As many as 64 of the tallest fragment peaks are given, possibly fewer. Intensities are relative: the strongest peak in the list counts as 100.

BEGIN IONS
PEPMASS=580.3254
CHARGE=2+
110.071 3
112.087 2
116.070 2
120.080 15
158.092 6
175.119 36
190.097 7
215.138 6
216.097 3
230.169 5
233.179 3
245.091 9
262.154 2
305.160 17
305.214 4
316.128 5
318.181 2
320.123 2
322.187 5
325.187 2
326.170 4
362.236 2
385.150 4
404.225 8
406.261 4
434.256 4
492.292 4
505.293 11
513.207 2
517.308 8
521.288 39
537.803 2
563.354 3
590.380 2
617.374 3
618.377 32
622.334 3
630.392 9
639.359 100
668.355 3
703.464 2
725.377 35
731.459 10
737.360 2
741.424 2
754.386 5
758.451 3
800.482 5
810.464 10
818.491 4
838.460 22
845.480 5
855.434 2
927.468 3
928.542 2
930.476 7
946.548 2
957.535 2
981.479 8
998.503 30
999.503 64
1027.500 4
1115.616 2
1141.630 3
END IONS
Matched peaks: 639.359: y_5 | 521.288: b_2 | 175.119: y_1 | 725.377: b_4 | 838.460: b_5 | 305.160: y_2-NH3 | 120.080: imm F | 810.464: a_5 | 158.092: y_1-NH3 | 754.386: y_6 | 322.187: y_2 | 492.292: y_4 | 406.261: b_1 | 305.214: cleaved tag | 668.355: b_3 | 622.334: y_5-NH3 | 112.087: imm R-NH3 | 318.181: int FGI | 320.123: int DFG | 737.360: y_6-NH3
Likeliest peptide: [TMTpro]-TDFGIFR, probability 0.99
Modifications: a TMTpro tag on the N-terminus; Formula: C48[13C]7H83N11[15N]2O14; Matched intensity: 51%; Backbone bonds with an ion: 6 of 6; Species: Mus musculus; Neutral mass: 1158.636 Da; Residues the ladder does not order: none

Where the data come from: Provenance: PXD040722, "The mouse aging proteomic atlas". Sample source (organism): Mus musculus. Experimental condition: strain: C57BL/6J; genotype: wild type; mixed in run: ages 6, 15, 24 and 30 months. Digestion enzyme: trypsin. The instrument in this experiment was Orbitrap Fusion Lumos.